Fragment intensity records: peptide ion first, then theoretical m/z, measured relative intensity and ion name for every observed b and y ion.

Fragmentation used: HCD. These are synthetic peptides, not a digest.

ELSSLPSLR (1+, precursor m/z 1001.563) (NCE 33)
175.119   100 = y1
243.134   21 = b2
288.203   13 = y2
330.166   11 = b3
417.198   25 = b4
472.288   60 = y4
530.282   9 = b5
585.372   21 = y5
672.404   11 = y6
759.436   8 = y7
872.520   60 = y8

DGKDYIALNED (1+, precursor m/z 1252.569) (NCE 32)
301.151   38 = b3
416.178   100 = b4
579.241   79 = b5
692.325   77 = b6
763.362   45 = b7
876.446   33 = b8

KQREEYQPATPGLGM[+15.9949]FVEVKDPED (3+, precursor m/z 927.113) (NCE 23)
360.140   50 = y3
481.738   25 = b7++
565.783   25 = b9++
603.262   25 = y5
616.307   88 = b10++
749.886   25 = b13++
774.866   100 = y14++
825.390   25 = y15++
909.435   38 = y17++
925.449   12 = b16++
962.469   38 = b7
974.983   12 = b17++
1039.504   12 = b18++
1153.086   12 = b20++
1210.599   12 = b21++
1231.607   25 = b10

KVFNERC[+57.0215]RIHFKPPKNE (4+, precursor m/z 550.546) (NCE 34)
148.060   25 = y1
228.171   3 = b2
262.103   35 = y2
292.656   10 = y5++
390.198   5 = y3
487.251   11 = y4
496.594   3 = b11+++
498.767   3 = y8++
527.953   5 = y12+++
539.293   7 = b12+++
545.782   2 = b8++
570.967   25 = y13+++
571.644   24 = b13+++
584.304   41 = y5
603.995   63 = b14+++
608.981   16 = y14+++
618.325   2 = b5
646.693   25 = b15+++
658.004   75 = y15+++
670.854   5 = b10++
684.707   2 = b16+++
691.027   100 = y16+++
712.399   3 = y6
713.375   3 = y11++
744.388   35 = b11++
791.425   3 = y12++
808.436   17 = b12++
855.946   7 = y13++
856.962   5 = b13++
905.488   10 = b14++

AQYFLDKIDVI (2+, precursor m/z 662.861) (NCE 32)
132.102   19 = y1
200.103   100 = b2
231.170   11 = y2
363.166   29 = b3
510.235   6 = b4
547.779   2 = b9++
587.376   8 = y5
623.319   4 = b5
702.403   13 = y6
738.346   5 = b6
815.487   15 = y7
866.441   4 = b7
962.556   14 = y8
979.525   8 = b8
1094.552   36 = b9
1125.619   15 = y9
1193.620   6 = b10